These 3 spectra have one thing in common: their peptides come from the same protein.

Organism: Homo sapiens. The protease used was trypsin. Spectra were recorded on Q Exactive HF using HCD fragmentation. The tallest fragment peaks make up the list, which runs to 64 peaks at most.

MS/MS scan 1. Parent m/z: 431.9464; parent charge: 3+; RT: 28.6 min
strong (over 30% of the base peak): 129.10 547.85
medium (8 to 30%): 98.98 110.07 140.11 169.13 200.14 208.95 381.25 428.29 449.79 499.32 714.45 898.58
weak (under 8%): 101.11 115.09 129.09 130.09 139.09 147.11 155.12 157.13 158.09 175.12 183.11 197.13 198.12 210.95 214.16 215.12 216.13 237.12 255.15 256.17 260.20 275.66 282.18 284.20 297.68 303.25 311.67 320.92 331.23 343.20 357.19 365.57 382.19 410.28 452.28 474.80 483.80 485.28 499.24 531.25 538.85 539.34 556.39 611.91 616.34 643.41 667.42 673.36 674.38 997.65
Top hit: AKPVK[Propionyl]ASKPK[Propionyl]K, probability 90%
Peak assignments: 101.11 K immonium, 129.10 y1-H2O, 130.09 y1-NH3, 147.11 y1, 183.11 b2-NH3, 200.14 b2, 282.18 b5-NH3^2, 331.23 y2, 343.20 int. K[Propionyl]AS, 365.57 y9^3, 381.25 int. PVK[Propionyl], 410.28 y3-H2O, 428.29 y3, 449.79 y7^2, 452.28 int. PVK[Propionyl]A, 499.32 y8^2, 538.85 y9-H2O^2, 539.34 y9-NH3^2, 547.85 y9^2, 556.39 y4, 611.91 y10^2, 643.41 y5, 667.42 int. PVK[Propionyl]ASK, 714.45 y6, 898.58 y7, 997.65 y8

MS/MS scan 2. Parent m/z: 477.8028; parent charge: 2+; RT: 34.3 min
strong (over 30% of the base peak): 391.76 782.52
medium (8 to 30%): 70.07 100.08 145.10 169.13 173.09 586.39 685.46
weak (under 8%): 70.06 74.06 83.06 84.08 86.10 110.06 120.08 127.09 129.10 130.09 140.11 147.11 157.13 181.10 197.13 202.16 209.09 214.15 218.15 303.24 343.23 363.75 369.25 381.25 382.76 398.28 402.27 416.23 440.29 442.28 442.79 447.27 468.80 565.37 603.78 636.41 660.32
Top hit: ATPVK[Propionyl]K[Propionyl]AK, probability 90%
Peak assignments: 70.07 P immonium, 74.06 T immonium, 84.08 K-NH3 immonium, 129.10 y1-H2O, 130.09 y1-NH3, 145.10 a2, 147.11 y1, 169.13 int. PV-CO, 173.09 b2, 197.13 int. PV, 218.15 y2, 343.23 y5^2, 369.25 int. K[Propionyl]K[Propionyl], 381.25 int. PVK[Propionyl], 391.76 y6^2, 402.27 y3, 440.29 int. K[Propionyl]K[Propionyl]A, 442.28 y7^2, 442.79 y7^2 isotope, 468.80 prec-H2O^2, 565.37 int. PVK[Propionyl]K[Propionyl], 586.39 y4, 636.41 int. PVK[Propionyl]K[Propionyl]A, 685.46 y5, 782.52 y6

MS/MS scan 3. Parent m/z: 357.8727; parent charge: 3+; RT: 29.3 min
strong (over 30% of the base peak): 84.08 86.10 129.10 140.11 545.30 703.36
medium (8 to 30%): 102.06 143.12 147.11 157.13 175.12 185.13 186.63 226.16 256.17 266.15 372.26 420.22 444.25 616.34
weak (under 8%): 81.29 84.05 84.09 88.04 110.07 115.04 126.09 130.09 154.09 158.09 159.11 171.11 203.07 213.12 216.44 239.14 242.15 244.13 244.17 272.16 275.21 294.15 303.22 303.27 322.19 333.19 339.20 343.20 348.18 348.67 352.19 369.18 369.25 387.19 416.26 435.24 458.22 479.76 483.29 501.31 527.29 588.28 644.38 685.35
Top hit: LAK[Propionyl]SDEPKK, probability 90%
Peak assignments: 84.05 E-H2O immonium, 84.08 K-NH3 immonium, 86.10 L/I immonium, 88.04 D immonium, 102.06 E immonium, 129.10 y1-H2O, 130.09 y1-NH3, 147.11 y1, 157.13 a2, 185.13 b2, 186.63 y3^2, 203.07 int. SD, 226.16 int. PK, 242.15 y4-H2O^2, 256.17 int. AK[Propionyl], 275.21 y2, 343.20 int. AK[Propionyl]S, 352.19 y6^2, 369.18 int. K[Propionyl]SD-H2O, 369.25 b3, 372.26 y3, 387.19 int. K[Propionyl]SD, 435.24 y7-H2O^2, 444.25 y7^2, 458.22 int. AK[Propionyl]SD, 479.76 y8^2, 483.29 y4-H2O, 501.31 y4, 685.35 y6-H2O, 703.36 y6

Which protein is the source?
Histone H1.0 (H1-0, P07305).

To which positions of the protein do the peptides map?
LAKSDEPKK (95-103), ATPVKKAK (140-147), AKPVKASKPKK (165-175).

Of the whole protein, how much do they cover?
A total of 28 of 194 residues (14%).